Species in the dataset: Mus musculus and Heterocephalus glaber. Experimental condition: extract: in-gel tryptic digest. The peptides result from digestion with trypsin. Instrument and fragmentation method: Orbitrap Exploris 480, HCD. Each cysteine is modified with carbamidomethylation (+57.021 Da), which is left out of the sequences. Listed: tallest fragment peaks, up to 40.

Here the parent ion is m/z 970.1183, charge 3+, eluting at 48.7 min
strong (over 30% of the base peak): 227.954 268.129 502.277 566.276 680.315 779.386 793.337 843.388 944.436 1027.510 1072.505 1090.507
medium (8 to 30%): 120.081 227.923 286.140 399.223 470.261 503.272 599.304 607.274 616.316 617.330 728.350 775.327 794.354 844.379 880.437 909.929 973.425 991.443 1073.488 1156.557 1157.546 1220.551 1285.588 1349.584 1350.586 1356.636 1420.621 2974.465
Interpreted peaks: 566.28 y4 | 680.32 y5 | 843.39 y6 | 944.44 y7 | 1220.55 y9 | 1349.58 y10 | 1420.62 y11 | 909.93 y15^2 | 607.27 b5 | 793.34 b7 | 991.44 b9 | 1090.51 b10 | 502.28 y4-CH4SO | 779.39 y6-CH4SO | 880.44 y7-CH4SO | 775.33 b7-H2O | 973.43 b9-H2O | 1072.51 b10-H2O | 1073.49 b10-NH3 | 1285.59 b23-NH3^2 | 268.13 int PST-H2O | 286.14 int PST | 399.22 int PSTL | 470.26 int PSTLA | 599.30 int PSTLAE | 120.08 imm. F | 1350.59 y10 isotope
Possible sequences:
- EKYAN(+0.98)GEPTVPSTLAEEFTYNPFM(+15.99)R: 0.85
- another sequence or form: 0.15
Chemical formula: C130H190N30O44S
Mass error: +2.0 ppm
Explained intensity: 71%
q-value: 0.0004
Protein match: Hydroxyacylglutathione hydrolase, mitochondrial (Hagh, A0A0A7HSI1)
Location: 251-275
Organism: Heterocephalus glaber